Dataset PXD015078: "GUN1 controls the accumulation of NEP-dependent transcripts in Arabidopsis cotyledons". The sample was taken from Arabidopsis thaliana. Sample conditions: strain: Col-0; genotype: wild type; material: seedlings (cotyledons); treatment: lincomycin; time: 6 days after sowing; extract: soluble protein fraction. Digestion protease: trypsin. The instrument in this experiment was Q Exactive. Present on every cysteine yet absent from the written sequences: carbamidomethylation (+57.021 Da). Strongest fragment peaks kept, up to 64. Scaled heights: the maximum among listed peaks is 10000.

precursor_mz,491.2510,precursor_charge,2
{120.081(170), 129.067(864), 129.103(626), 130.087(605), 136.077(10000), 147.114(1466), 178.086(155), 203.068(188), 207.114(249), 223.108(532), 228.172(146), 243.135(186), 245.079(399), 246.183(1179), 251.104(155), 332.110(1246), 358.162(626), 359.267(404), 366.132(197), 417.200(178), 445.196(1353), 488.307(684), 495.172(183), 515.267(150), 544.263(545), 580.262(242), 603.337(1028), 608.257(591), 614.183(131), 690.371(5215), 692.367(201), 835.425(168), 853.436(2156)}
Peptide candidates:
#1 GAYSDELVK | confident
Molecular formula: C43H68N10O16
Precursor mass error: +6.1 ppm
Intensity explained: 92%
Neutral mass: 980.487 Da
Assignments:
b2 129.067
y1-H2O 129.103
y1-NH3 130.087
imm Y 136.077
y1 147.114
internal SD 203.068
internal YS-CO 223.108
y2-H2O 228.172
internal EL 243.135
internal DE 245.079
y2 246.183
internal YS 251.104
internal SDE 332.110
internal DEL 358.162
y3 359.267
internal YSD 366.132
internal SDEL 445.196
y4 488.307
internal YSDE 495.172
y5 603.337
y6 690.371
y7-H2O 835.425
y7 853.436